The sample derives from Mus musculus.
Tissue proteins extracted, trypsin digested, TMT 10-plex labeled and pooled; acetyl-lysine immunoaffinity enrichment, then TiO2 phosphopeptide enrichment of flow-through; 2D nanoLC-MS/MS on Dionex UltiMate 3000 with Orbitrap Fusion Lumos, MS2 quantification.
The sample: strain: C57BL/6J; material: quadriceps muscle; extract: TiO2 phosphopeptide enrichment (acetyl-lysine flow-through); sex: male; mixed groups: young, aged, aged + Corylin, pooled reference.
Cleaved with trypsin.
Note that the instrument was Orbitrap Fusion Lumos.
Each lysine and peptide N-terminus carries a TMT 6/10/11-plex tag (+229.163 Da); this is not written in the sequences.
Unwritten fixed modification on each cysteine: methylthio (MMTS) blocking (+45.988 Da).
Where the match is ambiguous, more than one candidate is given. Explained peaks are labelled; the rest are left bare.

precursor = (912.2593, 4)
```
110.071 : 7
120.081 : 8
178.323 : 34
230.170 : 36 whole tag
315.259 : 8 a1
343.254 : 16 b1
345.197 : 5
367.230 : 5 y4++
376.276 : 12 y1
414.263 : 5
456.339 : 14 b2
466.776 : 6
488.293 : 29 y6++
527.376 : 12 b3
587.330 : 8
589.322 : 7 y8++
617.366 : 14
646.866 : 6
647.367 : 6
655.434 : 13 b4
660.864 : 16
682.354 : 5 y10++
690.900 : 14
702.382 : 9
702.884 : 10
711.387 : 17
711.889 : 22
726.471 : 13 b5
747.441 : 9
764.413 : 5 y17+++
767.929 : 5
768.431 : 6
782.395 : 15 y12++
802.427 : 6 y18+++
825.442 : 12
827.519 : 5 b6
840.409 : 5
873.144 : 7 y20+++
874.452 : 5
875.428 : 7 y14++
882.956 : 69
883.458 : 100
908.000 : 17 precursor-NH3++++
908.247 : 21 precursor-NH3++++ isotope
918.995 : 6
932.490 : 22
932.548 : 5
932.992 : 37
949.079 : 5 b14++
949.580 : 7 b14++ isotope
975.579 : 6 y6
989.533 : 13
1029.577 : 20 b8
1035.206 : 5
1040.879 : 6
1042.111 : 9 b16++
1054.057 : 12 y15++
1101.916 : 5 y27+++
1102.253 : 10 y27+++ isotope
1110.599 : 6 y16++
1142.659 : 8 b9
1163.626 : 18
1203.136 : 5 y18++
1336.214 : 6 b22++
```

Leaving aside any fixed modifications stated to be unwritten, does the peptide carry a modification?
No, none.

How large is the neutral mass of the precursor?
The neutral mass is 3645.008 Da, from (m/z − 1.00728) × 4.

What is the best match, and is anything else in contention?
ILAQATSDLVNAIKADAEGESDLENSRK [0.90]

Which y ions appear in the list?
y1, y4, y6, y8, y10, y12, y14, y15, y16, y17, y18, y20 and y27.

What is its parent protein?
Talin-1 (Tln1, P26039), residues 828 to 855.

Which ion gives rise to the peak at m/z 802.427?
The ion y18+++ accounts for m/z 802.427: the last 18 residues (NAIKADAEGESDLENSRK), charge 3+.

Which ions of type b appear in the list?
b1, b2, b3, b4, b5, b6, b8, b9, b14, b16 and b22.